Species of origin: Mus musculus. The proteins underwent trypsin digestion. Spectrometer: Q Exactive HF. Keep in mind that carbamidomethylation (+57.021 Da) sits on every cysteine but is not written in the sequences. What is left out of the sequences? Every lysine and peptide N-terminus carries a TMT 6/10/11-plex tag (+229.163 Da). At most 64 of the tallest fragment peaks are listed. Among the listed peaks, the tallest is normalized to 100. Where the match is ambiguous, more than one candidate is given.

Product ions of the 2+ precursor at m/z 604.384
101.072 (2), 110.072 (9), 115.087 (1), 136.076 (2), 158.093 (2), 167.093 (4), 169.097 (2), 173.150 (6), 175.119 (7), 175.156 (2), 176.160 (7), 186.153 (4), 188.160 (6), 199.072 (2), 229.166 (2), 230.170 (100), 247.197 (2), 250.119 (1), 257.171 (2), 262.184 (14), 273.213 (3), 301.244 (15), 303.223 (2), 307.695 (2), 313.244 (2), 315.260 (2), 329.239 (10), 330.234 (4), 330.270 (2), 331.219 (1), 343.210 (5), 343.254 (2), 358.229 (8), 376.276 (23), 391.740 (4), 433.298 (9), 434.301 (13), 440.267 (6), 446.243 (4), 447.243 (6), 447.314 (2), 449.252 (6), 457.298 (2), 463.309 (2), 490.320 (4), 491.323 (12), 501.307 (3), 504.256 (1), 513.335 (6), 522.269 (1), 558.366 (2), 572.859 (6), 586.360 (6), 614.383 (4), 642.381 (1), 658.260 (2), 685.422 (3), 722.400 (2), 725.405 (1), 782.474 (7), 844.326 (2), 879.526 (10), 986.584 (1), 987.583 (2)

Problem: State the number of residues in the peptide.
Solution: Length: 7 residues.

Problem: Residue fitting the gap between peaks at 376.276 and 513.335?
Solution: That is a gap of 137.059, so it matches histidine (H) (residue mass 137.059).

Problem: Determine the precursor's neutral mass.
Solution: Subtract 1.00728 from the m/z and multiply the result by 2: 1206.753 Da.

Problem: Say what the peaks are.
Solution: imm(H) (110.072); intact tag (230.170); a1 (301.244); b1 (329.239); y4++ (343.210); y1 (376.276); y5++ (391.740); y6++ (440.267); internal PPATH (504.256); y2 (513.335); y3 (614.383); y4 (685.422); y5 (782.474); y6 (879.526)

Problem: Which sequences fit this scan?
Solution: VPPATHK - secure, 98%

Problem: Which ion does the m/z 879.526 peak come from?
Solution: Peak at m/z 879.526, assigned y6: the last 6 residues (PPATHK), charge 1+.

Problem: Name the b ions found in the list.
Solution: b1.

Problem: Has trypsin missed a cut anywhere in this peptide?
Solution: No site was missed.

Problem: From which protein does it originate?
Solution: Hsc70-interacting protein (St13, Q99L47), residues 42 to 48.